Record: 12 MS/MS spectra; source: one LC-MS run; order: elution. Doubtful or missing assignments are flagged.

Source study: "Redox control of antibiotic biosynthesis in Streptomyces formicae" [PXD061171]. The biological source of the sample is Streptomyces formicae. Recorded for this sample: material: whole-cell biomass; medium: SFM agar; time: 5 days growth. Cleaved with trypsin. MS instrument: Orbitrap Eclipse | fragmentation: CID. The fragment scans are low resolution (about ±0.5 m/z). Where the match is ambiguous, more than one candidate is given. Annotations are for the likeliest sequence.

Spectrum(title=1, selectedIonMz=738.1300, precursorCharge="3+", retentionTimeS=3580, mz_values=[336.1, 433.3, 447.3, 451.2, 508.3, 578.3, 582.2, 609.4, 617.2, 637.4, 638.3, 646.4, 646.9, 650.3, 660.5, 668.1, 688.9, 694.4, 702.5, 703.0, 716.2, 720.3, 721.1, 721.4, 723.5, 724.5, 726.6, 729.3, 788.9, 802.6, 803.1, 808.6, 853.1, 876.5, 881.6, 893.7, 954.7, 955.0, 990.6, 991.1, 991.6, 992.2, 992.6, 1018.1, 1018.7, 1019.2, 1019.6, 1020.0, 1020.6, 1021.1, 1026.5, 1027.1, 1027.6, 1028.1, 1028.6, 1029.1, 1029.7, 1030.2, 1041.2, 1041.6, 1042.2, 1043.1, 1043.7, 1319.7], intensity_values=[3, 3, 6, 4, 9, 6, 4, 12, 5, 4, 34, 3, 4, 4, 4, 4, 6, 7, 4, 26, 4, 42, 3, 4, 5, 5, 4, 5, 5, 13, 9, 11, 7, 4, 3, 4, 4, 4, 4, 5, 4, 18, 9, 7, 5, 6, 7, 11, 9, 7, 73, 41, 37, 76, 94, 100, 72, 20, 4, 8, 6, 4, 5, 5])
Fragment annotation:
mz,ion
451.2,y1
508.3,y2
609.4,y3
808.6,y5
1319.7,y10
660.5,y10(2+)
893.7,b2
990.6,b3
646.4,b6(2+)
703.0,b7(2+)
802.6,b9(2+)
853.1,b10(2+)
881.6,b11(2+)
Possible sequences:
* [TMTpro]-RK[TMTpro]PPFGIAQTGK[TMTpro] (confidence 99%)
Calculated monoisotopic mass: 2211.3673 Da
Precursor error: +0.4 ppm
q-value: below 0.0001
Neutral mass: 2211.368 Da
Residues the ladder does not order: R1-K2, P4-G6, A8-Q9

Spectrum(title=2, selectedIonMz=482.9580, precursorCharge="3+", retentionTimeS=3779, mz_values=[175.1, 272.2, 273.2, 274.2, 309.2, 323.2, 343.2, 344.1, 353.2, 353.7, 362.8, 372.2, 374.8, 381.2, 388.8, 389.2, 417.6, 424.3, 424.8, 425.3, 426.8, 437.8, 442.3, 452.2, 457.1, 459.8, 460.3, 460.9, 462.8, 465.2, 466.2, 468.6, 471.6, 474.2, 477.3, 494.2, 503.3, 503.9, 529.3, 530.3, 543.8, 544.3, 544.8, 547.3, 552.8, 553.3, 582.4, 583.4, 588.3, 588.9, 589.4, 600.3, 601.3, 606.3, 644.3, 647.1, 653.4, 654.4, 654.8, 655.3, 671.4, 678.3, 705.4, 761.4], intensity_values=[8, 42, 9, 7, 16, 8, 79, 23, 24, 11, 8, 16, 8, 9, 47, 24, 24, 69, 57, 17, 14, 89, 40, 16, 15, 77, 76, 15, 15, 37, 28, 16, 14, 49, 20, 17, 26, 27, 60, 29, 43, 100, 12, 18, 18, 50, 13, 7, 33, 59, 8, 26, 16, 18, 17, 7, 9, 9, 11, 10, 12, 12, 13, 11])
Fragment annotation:
mz,ion
175.1,y1
272.2,y2
343.2,y3
442.3,y4
529.3,y5
600.3,y6
671.4,y7
372.2,y8(2+)
606.3,b3
705.4,b4
459.8,b7(2+)
503.3,b8(2+)
553.3,b9(2+)
362.8,y8-H2O(2+)
543.8,b9-H2O(2+)
465.2,a2
424.3,b6(2+) or y4-H2O
588.3,b10(2+) or b3-H2O
Possible sequences:
* [TMTpro]-TSIVAAASVAPR (confidence 99%)
Calculated monoisotopic mass: 1445.8527 Da
Precursor error: -0.3 ppm
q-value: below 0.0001
Neutral mass: 1445.852 Da
Residues the ladder does not order: T1-I3

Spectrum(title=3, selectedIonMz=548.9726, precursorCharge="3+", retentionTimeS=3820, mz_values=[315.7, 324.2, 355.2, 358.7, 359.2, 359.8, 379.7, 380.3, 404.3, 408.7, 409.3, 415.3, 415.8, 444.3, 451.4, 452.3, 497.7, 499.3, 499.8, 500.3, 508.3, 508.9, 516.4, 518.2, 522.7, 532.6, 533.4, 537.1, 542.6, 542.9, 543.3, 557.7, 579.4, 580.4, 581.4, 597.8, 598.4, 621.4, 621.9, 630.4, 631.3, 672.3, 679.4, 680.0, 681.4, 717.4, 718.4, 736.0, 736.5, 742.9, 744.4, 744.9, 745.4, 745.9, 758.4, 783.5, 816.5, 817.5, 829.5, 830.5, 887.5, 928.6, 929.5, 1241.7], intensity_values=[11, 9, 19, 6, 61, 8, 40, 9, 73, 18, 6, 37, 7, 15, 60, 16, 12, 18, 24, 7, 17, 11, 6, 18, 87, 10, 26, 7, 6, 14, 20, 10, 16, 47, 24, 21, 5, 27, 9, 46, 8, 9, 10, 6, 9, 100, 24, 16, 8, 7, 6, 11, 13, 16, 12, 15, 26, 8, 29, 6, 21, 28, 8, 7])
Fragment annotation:
mz,ion
451.4,y3
580.4,y4
717.4,y5
359.2,y5(2+)
816.5,y6
408.7,y6(2+)
887.5,y7
444.3,y7(2+)
508.3,y8(2+)
1241.7,y10
621.4,y10(2+)
404.3,b1
630.4,b3
758.4,b4
379.7,b4(2+)
829.5,b5
415.3,b5(2+)
928.6,b6
533.4,b7(2+)
597.8,b8(2+)
679.4,b9(2+)
736.0,b10(2+)
499.3,y8-H2O(2+)
543.3,precursor-H2O(3+)
452.3,y3 13C
581.4,y4 13C
631.3,b3 13C
718.4,y5 13C
817.5,y6 13C
830.5,b5 13C
929.5,b6 13C
Possible sequences:
* [TMTpro]-VPEQAVHEYLR (confidence 99%)
Calculated monoisotopic mass: 1643.8956 Da
Precursor error: +0.2 ppm
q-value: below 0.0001
Neutral mass: 1643.896 Da
Residues the ladder does not order: P2-E3

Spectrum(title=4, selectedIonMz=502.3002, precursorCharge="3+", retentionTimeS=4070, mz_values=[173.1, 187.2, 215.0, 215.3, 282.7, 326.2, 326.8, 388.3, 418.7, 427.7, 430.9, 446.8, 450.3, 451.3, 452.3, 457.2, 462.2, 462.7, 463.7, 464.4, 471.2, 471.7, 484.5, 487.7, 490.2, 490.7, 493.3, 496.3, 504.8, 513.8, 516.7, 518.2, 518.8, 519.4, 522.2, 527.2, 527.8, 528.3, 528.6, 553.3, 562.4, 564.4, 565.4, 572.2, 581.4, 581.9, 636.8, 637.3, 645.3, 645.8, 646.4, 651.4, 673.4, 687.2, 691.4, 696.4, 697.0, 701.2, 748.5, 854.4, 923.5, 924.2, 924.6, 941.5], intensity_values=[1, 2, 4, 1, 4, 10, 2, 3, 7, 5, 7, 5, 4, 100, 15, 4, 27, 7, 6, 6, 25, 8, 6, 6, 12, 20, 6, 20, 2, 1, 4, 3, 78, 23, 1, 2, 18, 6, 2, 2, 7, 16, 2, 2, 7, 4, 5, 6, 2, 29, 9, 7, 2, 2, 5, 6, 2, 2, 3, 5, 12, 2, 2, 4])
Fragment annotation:
mz,ion
451.3,y1
564.4,y2
282.7,y2(2+)
651.4,y3
326.2,y3(2+)
691.4,b4
854.4,b5
427.7,b5(2+)
941.5,b6
923.5,b6-H2O
462.2,b6-H2O(2+)
518.8,b7-H2O(2+)
519.4,a2
496.3,precursor-H2O(3+)
452.3,y1 13C
565.4,y2 13C
Possible sequences:
* [TMTpro]-ELGSYSLK[TMTpro] (confidence 95%)
Calculated monoisotopic mass: 1503.8794 Da
Precursor error: -0.4 ppm
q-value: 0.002
Neutral mass: 1503.879 Da
Residues the ladder does not order: E1-S4

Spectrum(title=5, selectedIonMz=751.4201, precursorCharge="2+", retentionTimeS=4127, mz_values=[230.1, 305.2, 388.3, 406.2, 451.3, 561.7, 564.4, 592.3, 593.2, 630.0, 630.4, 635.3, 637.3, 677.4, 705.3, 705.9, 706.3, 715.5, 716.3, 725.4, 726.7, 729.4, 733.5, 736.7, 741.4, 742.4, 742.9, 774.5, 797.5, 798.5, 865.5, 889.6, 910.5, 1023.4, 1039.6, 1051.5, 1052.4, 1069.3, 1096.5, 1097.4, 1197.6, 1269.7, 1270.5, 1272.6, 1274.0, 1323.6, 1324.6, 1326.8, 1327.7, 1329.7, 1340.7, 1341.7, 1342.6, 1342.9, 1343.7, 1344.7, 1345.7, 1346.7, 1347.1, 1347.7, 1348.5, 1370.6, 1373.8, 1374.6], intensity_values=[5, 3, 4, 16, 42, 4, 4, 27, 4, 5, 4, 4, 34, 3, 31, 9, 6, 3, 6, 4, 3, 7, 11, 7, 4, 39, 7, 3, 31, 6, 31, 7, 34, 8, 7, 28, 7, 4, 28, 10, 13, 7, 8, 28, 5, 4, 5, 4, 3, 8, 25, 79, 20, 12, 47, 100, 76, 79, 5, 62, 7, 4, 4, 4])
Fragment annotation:
mz,ion
451.3,y1
637.3,y2
797.5,y3
910.5,y4
1039.6,y5
1096.5,y6
406.2,b1
592.3,b3
705.3,b4
865.5,b5
1051.5,b6
564.4,a3
677.4,a4
1023.4,a6
742.4,precursor-H2O(2+)
593.2,b3 13C
798.5,y3 13C
1052.4,b6 13C
1097.4,y6 13C
Possible sequences:
* [TMTpro]-TGELC[Carbamidomethyl]WK[TMTpro] (confidence 99%)
Calculated monoisotopic mass: 1500.8256 Da
Precursor error: +0.0 ppm
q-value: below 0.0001
Neutral mass: 1500.826 Da
Residues the ladder does not order: none

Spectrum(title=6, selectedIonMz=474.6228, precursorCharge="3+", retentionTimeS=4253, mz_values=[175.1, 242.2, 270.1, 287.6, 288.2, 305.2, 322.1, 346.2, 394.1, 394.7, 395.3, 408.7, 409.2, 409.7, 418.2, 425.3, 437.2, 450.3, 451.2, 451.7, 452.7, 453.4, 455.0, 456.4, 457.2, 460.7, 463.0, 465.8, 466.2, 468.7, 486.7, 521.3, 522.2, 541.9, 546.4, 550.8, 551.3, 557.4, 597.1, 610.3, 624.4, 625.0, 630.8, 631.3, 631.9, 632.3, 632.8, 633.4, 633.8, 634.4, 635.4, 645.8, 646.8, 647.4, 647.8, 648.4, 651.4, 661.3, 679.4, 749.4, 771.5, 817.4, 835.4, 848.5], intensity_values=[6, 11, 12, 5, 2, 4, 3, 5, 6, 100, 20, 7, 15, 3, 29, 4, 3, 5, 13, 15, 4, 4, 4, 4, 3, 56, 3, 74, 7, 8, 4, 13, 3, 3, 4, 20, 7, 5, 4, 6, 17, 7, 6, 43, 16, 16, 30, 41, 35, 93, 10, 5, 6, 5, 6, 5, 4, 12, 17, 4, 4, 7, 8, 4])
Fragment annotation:
mz,ion
175.1,y1
322.1,y2
450.3,y3
521.3,y4
634.4,y5
749.4,y6
848.5,y7
418.2,b1
394.7,b4(2+)
451.7,b5(2+)
550.8,b7(2+)
624.4,b8(2+)
557.4,b2-NH3
546.4,a2
522.2,y4 13C
635.4,y5 13C
Possible sequences:
* [TMTpro]-LRVDLAQFR (confidence 99%)
Calculated monoisotopic mass: 1420.8475 Da
Precursor error: -0.7 ppm
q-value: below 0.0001
Neutral mass: 1420.847 Da
Residues the ladder does not order: none

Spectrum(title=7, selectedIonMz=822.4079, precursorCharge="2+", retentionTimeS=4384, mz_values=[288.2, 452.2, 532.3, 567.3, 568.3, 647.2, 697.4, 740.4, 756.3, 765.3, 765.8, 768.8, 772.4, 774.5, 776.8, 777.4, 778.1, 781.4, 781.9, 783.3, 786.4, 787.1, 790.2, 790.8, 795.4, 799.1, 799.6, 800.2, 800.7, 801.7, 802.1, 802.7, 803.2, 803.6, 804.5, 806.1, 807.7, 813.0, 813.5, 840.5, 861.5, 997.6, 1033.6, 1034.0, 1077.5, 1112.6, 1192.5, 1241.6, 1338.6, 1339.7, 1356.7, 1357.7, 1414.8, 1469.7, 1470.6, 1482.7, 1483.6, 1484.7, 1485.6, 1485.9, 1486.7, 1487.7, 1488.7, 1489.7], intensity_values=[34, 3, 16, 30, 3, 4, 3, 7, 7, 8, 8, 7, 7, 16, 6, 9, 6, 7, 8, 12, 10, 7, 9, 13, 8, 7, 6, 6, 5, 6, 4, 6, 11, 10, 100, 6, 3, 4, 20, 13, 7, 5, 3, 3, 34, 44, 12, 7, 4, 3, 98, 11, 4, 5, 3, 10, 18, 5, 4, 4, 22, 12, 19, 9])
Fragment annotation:
mz,ion
288.2,y2
532.3,y4
647.2,y5
861.5,y7
1077.5,y9
1192.5,y10
452.2,b1
567.3,b2
783.3,b4
997.6,b6
1112.6,b7
1241.6,b8
1356.7,b9
1469.7,b10
765.3,b4-H2O
1338.6,b9-H2O
813.5,precursor-H2O(2+)
568.3,b2 13C
1339.7,b9-H2O 13C
1357.7,b9 13C
1470.6,b10 13C
Possible sequences:
* [TMTpro]-FDSETLDEDLR (confidence 99%)
Calculated monoisotopic mass: 1642.8011 Da
Precursor error: +0.1 ppm
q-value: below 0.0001
Neutral mass: 1642.801 Da
Residues the ladder does not order: S3-E4, T5-L6

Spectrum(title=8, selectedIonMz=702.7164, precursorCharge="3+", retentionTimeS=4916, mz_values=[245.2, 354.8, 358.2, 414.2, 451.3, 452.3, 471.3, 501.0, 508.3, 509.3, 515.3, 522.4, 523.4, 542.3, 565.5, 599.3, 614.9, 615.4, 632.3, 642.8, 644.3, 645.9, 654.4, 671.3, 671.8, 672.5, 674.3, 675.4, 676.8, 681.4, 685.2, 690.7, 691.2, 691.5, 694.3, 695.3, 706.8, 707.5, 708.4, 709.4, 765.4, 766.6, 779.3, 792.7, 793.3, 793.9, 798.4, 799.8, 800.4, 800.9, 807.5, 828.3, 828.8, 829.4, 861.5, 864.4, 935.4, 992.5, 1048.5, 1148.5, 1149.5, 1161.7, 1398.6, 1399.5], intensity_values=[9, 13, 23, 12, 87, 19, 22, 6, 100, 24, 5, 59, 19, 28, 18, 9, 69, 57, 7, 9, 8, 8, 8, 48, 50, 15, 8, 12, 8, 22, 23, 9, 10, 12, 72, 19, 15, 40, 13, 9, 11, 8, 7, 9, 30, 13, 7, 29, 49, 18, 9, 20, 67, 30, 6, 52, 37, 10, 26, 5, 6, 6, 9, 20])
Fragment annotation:
mz,ion
451.3,y1
508.3,y2
694.3,y3
765.4,y4
501.0,b6(2+)
565.5,b7(2+)
614.9,b8(2+)
671.8,b9(2+)
706.8,b10(2+)
799.8,b11(2+)
828.8,b12(2+)
861.5,y5-NH3
681.4,a4
691.2,b4-H2O or y9-NH3(2+)
452.3,y1 13C
509.3,y2 13C
695.3,y3 13C
Possible sequences:
* [TMTpro]-TTDSYEQVLAWGK[TMTpro] (confidence 99%)
Calculated monoisotopic mass: 2105.1290 Da
Precursor error: -0.8 ppm
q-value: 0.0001
Neutral mass: 2105.127 Da
Residues the ladder does not order: T1-E6

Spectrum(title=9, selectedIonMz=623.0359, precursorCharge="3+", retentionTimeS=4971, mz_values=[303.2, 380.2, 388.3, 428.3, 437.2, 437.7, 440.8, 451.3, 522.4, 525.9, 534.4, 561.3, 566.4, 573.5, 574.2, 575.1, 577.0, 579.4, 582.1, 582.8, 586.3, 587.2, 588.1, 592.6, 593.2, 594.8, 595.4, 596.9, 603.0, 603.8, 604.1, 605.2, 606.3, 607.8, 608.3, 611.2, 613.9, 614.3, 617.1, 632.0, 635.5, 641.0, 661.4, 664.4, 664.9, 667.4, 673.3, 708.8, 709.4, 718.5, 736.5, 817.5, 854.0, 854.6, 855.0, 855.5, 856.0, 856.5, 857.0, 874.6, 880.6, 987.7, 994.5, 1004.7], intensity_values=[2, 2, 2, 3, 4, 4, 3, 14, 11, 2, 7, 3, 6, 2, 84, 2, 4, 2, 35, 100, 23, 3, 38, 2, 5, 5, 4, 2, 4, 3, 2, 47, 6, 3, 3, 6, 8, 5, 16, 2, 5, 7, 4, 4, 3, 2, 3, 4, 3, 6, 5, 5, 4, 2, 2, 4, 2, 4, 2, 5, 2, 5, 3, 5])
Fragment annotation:
mz,ion
451.3,y1
522.4,y2
635.5,y3
736.5,y4
994.5,b7
Possible sequences:
* [TMTpro]-GALDVFSHTLAK[TMTpro] (confidence 90%)
Calculated monoisotopic mass: 1866.0860 Da
Precursor error: -0.1 ppm
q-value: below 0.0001
Neutral mass: 1866.086 Da
Residues the ladder does not order: G1-S7

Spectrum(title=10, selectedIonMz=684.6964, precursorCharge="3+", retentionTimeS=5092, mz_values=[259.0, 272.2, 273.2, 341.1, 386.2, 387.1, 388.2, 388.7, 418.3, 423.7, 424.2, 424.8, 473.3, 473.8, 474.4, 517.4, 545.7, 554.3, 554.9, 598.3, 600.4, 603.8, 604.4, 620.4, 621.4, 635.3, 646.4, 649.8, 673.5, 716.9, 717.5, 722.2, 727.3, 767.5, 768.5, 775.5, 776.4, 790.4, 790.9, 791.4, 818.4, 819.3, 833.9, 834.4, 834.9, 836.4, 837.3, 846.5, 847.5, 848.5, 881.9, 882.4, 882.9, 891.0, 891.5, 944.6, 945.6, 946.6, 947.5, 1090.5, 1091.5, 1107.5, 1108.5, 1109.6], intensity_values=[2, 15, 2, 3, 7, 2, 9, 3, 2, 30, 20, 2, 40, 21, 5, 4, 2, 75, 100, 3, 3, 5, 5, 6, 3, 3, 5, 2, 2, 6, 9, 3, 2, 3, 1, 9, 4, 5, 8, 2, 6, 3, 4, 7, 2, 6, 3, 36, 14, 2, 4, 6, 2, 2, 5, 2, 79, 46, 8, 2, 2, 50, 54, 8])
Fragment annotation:
mz,ion
272.2,y2
386.2,y3
473.3,y4
620.4,y5
767.5,y6
1107.5,y9
554.3,y9(2+)
603.8,y10(2+)
418.3,b1
517.4,b2
646.4,b3
775.5,b4
388.2,b4(2+)
846.5,b5
423.7,b5(2+)
945.6,b6
716.9,b10(2+)
790.4,b11(2+)
833.9,b12(2+)
387.1,y3 13C
621.4,y5 13C
768.5,y6 13C
776.4,b4 13C
847.5,b5 13C
946.6,b6 13C
Possible sequences:
* [TMTpro]-IVEEAVPDQFFSNPR (confidence 99%)
Calculated monoisotopic mass: 2051.0648 Da
Precursor error: +1.2 ppm
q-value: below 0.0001
Neutral mass: 2051.067 Da
Residues the ladder does not order: P7-Q9, P14-R15

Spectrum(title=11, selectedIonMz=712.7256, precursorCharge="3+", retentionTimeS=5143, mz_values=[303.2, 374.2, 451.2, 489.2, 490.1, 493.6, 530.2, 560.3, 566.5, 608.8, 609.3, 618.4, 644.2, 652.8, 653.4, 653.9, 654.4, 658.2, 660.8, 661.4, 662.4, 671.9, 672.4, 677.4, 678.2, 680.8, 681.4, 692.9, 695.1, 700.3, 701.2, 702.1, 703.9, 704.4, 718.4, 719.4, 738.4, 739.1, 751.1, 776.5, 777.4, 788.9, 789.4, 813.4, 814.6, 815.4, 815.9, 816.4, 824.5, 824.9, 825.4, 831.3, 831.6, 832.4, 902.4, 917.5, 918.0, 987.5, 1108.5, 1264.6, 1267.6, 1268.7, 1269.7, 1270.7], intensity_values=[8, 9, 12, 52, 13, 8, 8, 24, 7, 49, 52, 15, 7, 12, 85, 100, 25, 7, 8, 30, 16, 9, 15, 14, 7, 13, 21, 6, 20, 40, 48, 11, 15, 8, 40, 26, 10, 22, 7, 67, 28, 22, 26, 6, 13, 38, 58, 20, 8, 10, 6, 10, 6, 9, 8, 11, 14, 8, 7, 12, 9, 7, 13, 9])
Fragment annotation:
mz,ion
303.2,y2
374.2,y3
489.2,y4
560.3,y5
661.4,y6
718.4,y7
831.3,y8
902.4,y9
680.8,y13(2+)
677.4,b4
776.5,b5
653.4,b10(2+)
738.4,b12(2+)
789.4,b13(2+)
824.9,b14(2+)
917.5,b16(2+)
700.3,y7-H2O
813.4,y8-H2O
671.9,y13-H2O(2+)
608.8,b9-H2O(2+)
701.2,b11-H2O(2+)
815.4,b14-H2O(2+)
490.1,y4 13C
662.4,y6 13C
678.2,b4 13C
777.4,b5 13C
Possible sequences:
* [TMTpro]-ATEAVPITFALGTADAQR (confidence 99%)
Calculated monoisotopic mass: 2135.1547 Da
Precursor error: +0.1 ppm
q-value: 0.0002
Neutral mass: 2135.155 Da
Residues the ladder does not order: A1-A4, P6-F9, Q17-R18

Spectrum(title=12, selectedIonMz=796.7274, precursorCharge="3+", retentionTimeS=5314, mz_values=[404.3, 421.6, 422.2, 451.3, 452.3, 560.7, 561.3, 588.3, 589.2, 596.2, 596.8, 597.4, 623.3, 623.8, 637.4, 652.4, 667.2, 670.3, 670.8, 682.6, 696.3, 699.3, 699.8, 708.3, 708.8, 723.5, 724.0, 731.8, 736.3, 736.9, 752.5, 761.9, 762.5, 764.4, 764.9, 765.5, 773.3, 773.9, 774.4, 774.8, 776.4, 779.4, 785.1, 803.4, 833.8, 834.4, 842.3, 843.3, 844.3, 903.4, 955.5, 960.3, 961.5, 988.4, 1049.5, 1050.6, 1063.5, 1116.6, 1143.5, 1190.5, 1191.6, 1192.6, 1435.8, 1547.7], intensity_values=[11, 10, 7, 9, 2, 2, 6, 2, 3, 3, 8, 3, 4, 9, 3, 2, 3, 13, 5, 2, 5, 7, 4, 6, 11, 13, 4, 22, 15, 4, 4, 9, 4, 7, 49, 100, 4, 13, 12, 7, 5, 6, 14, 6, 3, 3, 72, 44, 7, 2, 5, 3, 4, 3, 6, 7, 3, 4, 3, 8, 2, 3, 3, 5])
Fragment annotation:
mz,ion
842.3,y8
421.6,y8(2+)
955.5,y9
1143.5,y11
670.3,y13(2+)
1049.5,b6
773.9,b11(2+)
764.9,b11-H2O(2+)
843.3,y8 13C
Possible sequences:
* [TMTpro]-AFSEYFPVSTLPPGDEDGR (confidence 60%)
Neutral mass: 2387.160 Da